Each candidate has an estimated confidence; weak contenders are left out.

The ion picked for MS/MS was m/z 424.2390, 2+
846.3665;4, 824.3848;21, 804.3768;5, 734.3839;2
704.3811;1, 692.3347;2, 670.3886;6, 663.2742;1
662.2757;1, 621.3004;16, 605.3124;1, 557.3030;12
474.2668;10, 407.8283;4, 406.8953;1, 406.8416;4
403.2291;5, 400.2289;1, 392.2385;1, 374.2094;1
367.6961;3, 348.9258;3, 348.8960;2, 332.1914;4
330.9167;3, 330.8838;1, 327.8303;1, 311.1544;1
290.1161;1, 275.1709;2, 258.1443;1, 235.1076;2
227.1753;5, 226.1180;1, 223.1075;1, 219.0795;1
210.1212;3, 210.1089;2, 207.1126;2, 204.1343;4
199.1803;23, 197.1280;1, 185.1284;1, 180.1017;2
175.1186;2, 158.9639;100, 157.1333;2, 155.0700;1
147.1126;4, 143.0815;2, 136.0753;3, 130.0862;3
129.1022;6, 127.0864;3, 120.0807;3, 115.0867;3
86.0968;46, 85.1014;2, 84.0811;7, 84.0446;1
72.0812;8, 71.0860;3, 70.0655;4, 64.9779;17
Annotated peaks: 147.1126: y1 +K; 204.1343: y2 +G; 275.1709: y3 +A; 332.1914: y4 +G; 403.2291: y5 +A; 474.2668: y6 +A; 621.3004: y7 +M(+15.99); 311.1544: y7++; 734.3839: y8 +L; 367.6961: y8++; 227.1753: b2 +LL; 374.2094: b3 +M(+15.99); 129.1022: y1-H2O; 130.0862: y1-NH3; 258.1443: y3-NH3; 557.3030: y7-CH4SO; 670.3886: y8-CH4SO; 199.1803: a2; 392.2385: precursor-CH4SO++; 290.1161: int. M(+15.99)AA; 84.0811: immonium K-NH3; 86.0968: immonium L/I
Candidate: LLM(+15.99)AAGAGK [99%]
Elemental formula: C36H66N10O11S
Mass error: +0.1 ppm
Bond coverage: 8 of 8
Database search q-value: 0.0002
Order not shown by the fragments: none

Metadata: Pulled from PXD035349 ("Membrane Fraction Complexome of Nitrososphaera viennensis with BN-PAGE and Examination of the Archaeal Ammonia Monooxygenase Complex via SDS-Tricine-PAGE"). The sample under study is from Nitrososphaera viennensis EN76. Sample details: strain: EN76; material: membrane fraction; medium: freshwater medium with ammonium chloride and pyruvate; setting: continuous bioreactor culture; extract: n-dodecyl-beta-D-maltoside solubilised membrane proteins, gel bands. Proteins were proteolysed with trypsin. The instrument used was Q Exactive HF. The software merged each recognised isotope cluster into one peak at charge 1.